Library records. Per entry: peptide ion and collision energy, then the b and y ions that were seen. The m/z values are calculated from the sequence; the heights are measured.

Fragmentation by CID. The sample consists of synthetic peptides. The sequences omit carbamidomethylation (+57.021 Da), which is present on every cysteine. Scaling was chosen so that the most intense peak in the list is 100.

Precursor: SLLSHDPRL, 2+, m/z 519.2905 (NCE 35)
201.123	2	b2
288.203	1	y2
314.207	1	b3
319.174	2	y5++
327.166	1	b6++
362.690	3	y6++
375.693	1	b7++
385.256	100	y3
401.239	1	b4
419.233	8	y7++
475.775	1	y8++
500.283	2	y4
538.298	1	b5
637.342	3	y5
653.325	85	b6
724.374	5	y6
750.378	1	b7
837.458	2	y7
906.479	1	b8
950.542	1	y8

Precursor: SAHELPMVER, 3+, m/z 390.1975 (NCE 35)
152.584	1	y2++
159.076	1	b2
175.119	10	y1
202.119	14	y3++
213.093	1	b4++
267.639	1	y4++
269.635	9	b5++
296.135	1	b3
304.162	47	y2
316.165	96	y5++
318.161	68	b6++
383.681	46	b7++
403.230	100	y3
425.178	3	b4
433.215	35	b8++
437.229	1	y7++
497.737	2	b9++
505.758	4	y8++
534.270	29	y4
538.262	38	b5
541.277	2	y9++
631.323	8	y5
635.315	7	b6
744.407	1	y6
766.355	10	b7
865.424	1	b8

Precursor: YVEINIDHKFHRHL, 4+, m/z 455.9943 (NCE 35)
132.102	1	y1
135.084	1	y2++
188.112	1	y4+++
213.135	1	y3++
237.135	1	y5+++
263.139	10	b2
269.161	1	y2
279.833	1	y6+++
325.519	6	y7+++
355.198	1	y5++
363.862	1	y8+++
371.529	1	b9+++
392.182	1	b3
401.556	1	y9+++
420.552	1	b10+++
425.262	1	y3
439.571	2	y10+++
477.265	10	y11+++
487.775	6	y7++
492.743	1	b8++
505.266	1	b4
518.272	1	b12+++
520.279	100	y12+++
545.289	7	y8++
553.302	31	y13+++
556.790	1	b9++
562.321	1	y4
563.958	2	b13+++
601.831	4	y9++
619.309	1	b5
658.852	9	y10++
709.389	1	y5
715.394	4	y11++
732.393	1	b6
776.905	1	b12++
779.916	1	y12++
829.450	1	y13++
837.484	1	y6
845.434	1	b13++
847.420	1	b7
974.543	1	y7

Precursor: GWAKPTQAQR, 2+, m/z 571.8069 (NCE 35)
175.119	1	y1
244.108	9	b2
302.164	1	y5++
303.178	1	y2
315.145	6	b3
321.174	1	b6++
350.690	2	y6++
374.215	1	y3
385.203	1	b7++
414.738	11	y7++
443.240	1	b4
450.257	10	y8++
484.751	1	b9++
502.273	1	y4
540.293	2	b5
543.296	2	y9++
603.321	2	y5
641.341	1	b6
700.374	100	y6
769.399	1	b7
828.469	8	y7
840.436	1	b8
899.506	5	y8
968.495	1	b9

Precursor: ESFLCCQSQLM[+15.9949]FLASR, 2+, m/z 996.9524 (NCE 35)
333.188	39	y3
364.150	5	b3
446.272	33	y4
477.234	5	b4
491.263	1	y8++
593.341	86	y5
637.265	7	b5
678.824	6	y11++
740.376	84	y6
758.839	48	y12++
797.296	5	b6
815.381	36	y13++
853.460	78	y7
888.915	44	y14++
925.354	28	b7
932.431	14	y15++
981.519	48	y8
1012.386	5	b8
1068.551	100	y9
1140.445	18	b9
1196.609	44	y10
1253.529	24	b10
1356.640	86	y11
1400.564	34	b11
1516.671	58	y12
1547.633	18	b12
1629.755	5	y13
1660.717	44	b13
1731.754	33	b14
1818.786	7	b15
1863.855	1	y15

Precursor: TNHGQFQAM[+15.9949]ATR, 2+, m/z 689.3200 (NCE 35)
216.098	1	b2
276.167	2	y2
343.156	1	b6++
347.171	4	y6++
347.204	4	y3
353.157	9	b3
407.186	1	b7++
410.178	3	b4
420.705	1	y7++
442.704	1	b8++
494.239	5	y4
513.245	1	y9++
516.222	4	b9++
538.237	11	b5
551.740	1	b10++
565.276	10	y5
581.775	100	y10++
638.796	7	y11++
693.335	2	y6
813.364	6	b7
840.403	21	y7
884.401	4	b8
968.462	13	y8
1025.483	46	y9
1031.436	3	b9
1102.474	3	b10
1162.542	4	y10
1203.521	4	b11

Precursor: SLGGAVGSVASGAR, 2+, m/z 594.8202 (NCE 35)
175.119	2	y1
201.123	2	b2
246.156	1	y2
258.145	1	b3
303.178	9	y3
315.166	1	b4
324.177	1	y7++
386.203	11	b5
390.210	18	y4
402.222	1	y9++
437.741	1	y10++
461.247	26	y5
466.251	1	y11++
485.272	32	b6
494.762	20	y12++
542.293	5	b7
551.304	2	y13++
560.315	10	y6
629.325	3	b8
647.347	13	y7
704.369	100	y8
728.394	7	b9
799.431	8	b10
803.437	41	y9
874.474	5	y10
886.463	7	b11
931.496	4	y11
943.484	1	b12
988.517	15	y12
1014.521	3	b13